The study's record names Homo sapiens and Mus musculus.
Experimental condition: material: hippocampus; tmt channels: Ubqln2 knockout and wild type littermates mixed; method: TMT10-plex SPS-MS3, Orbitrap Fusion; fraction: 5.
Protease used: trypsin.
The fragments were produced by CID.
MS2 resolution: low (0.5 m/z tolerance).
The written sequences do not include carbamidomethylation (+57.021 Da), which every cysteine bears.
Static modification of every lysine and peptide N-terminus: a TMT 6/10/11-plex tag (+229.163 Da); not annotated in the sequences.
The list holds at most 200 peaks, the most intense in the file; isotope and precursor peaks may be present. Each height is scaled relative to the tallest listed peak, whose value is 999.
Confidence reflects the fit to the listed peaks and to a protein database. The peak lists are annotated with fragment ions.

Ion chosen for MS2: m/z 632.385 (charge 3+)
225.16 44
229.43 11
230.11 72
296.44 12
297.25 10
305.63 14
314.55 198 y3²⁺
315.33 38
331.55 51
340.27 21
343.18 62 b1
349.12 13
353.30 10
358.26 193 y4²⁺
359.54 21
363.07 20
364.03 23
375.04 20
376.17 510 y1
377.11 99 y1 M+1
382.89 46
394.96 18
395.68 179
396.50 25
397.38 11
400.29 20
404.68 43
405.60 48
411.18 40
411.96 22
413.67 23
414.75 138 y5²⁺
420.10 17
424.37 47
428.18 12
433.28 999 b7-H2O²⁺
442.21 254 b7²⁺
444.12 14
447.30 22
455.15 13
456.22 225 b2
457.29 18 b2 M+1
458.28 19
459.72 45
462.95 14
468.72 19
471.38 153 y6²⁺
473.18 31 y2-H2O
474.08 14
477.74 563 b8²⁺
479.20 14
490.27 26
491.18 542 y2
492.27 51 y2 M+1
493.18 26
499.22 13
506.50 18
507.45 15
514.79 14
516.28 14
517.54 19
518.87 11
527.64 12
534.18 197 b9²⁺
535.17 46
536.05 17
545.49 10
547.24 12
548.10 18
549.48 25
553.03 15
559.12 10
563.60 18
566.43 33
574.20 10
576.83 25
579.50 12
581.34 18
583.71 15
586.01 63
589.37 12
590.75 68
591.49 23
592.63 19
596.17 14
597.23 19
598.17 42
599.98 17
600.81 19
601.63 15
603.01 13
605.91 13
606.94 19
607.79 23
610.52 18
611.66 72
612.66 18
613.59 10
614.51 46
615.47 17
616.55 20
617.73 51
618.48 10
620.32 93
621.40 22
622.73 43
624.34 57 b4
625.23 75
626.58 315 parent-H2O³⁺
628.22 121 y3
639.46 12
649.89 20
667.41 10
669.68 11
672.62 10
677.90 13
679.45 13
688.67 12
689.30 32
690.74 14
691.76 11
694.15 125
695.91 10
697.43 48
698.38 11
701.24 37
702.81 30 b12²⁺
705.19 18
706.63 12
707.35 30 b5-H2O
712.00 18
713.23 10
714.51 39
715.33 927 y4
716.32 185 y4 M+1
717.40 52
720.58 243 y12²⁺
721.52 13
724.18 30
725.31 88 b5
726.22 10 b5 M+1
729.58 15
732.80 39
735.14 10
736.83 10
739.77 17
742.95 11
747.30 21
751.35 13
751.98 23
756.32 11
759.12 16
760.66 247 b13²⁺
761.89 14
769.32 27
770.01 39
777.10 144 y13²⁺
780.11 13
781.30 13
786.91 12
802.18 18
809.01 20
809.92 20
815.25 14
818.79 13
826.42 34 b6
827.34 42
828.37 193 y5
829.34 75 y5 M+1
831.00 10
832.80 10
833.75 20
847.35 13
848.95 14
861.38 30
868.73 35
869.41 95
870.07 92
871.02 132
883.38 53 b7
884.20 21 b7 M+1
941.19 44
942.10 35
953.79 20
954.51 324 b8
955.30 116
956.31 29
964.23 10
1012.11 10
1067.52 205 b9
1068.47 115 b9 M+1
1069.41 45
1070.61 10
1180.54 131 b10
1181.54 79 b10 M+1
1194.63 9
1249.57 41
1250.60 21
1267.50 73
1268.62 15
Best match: LLPATTGALISHDK
Match confidence: 0.99
Chemical formula: C80[13C]8H149N19[15N]2O24 | Calculated mass: 1894.1293 Da | Intensity explained: 64% | Bond coverage: 12 of 13 | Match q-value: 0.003 | Protein match: Huntingtin (Htt, P42859) | Position in protein: 2560-2573 | Termini: one end was not made by the enzyme